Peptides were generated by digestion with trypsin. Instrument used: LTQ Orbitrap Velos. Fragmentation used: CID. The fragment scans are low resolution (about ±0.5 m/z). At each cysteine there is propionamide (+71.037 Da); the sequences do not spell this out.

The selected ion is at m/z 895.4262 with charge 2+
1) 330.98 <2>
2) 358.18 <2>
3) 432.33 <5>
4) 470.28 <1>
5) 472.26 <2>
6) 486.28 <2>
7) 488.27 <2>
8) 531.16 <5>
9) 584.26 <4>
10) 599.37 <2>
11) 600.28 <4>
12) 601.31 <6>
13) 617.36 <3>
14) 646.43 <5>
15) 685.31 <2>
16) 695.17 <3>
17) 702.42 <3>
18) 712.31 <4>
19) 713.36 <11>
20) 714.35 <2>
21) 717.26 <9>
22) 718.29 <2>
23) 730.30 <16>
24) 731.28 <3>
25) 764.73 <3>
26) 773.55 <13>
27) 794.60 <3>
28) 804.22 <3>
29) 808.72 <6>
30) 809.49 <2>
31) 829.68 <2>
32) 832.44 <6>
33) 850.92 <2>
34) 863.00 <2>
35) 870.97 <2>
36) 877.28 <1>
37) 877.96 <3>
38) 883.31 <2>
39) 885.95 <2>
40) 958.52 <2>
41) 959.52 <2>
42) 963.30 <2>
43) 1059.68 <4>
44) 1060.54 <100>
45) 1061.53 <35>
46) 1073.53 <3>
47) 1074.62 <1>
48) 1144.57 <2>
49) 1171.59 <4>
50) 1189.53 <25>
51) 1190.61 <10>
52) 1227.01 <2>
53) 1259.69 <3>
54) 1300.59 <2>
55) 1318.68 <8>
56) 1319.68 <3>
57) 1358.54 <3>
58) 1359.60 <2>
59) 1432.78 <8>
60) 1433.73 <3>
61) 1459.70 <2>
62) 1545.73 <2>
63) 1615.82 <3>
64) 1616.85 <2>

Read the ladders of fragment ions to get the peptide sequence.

A precursor at m/z 895.4262 with charge 2+ means a neutral mass of 1788.838 Da.

y series, read from the C-terminus, beginning at water plus a proton (19.018):
y? 432.33: +413.31 = residues left unassigned
y? 646.43: +214.10 = perhaps D + V, or L/I + T (order unknown)
y? 717.26: +70.83 = A
y? 832.44: +115.18 = D
y? 963.30: +130.86 = M
y? 1060.54: +97.24 = P
y? 1189.53: +128.99 = E
y? 1318.68: +129.15 = E
y? 1432.78: +114.10 = N
y? 1545.73: +112.95 = L/I
Step from the final y ion to the whole peptide (MH+): 244.12 = perhaps D + E, or F + P, or L/I + M, or M(+15.99) + P (order unknown)

b fragments, read from the N-terminus, starting with one proton (1.007):
b? 601.31: +600.30 = residues left unassigned
b? 730.30: +128.99 = E
b? 958.52: +228.22 = perhaps D + L/I, or E + V, or M + P, or N + N (order unknown)
b? 1073.53: +115.01 = D
b? 1144.57: +71.04 = A
b? 1259.69: +115.12 = D
b? 1358.54: +98.85 = V
b? 1459.70: +101.16 = T
b? 1615.82: +156.12 = perhaps R, or G + V (order unknown)
From the final b ion to the full peptide (MH+, water subtracted): 156.01 = R

That gives <gap 244.12>LNEEPMDADVT<gap 156.12>R; these steps do not settle the rest. Read L as L or I.

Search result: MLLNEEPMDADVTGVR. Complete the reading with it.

Gap 244.12 -> ML (244.125)
Gap 156.12 -> GV (156.090)
The peptide's calculated mass is 1788.839 Da.

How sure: 0.99
Peak annotations: 432.33 y4, 646.43 y6, 717.26 y7, 832.44 y8, 963.30 y9, 1060.54 y10, 1189.53 y11, 1318.68 y12, 1432.78 y13, 1545.73 y14, 773.55 y14^2+, 601.31 b5, 730.30 b6, 958.52 b8, 1073.53 b9, 1144.57 b10, 1259.69 b11, 1358.54 b12, 1459.70 b13, 1615.82 b15, 1171.59 y11-H2O, 584.26 b5-NH3, 712.31 b6-H2O, 713.36 b6-NH3, 702.42 a6, 714.35 b6-NH3 M+1, 718.29 y7 M+1, 731.28 b6 M+1, 1061.53 y10 M+1, 1074.62 b9 M+1, 1190.61 y11 M+1, 1319.68 y12 M+1, 1359.60 b12 M+1, 1433.73 y13 M+1, 1616.85 b15 M+1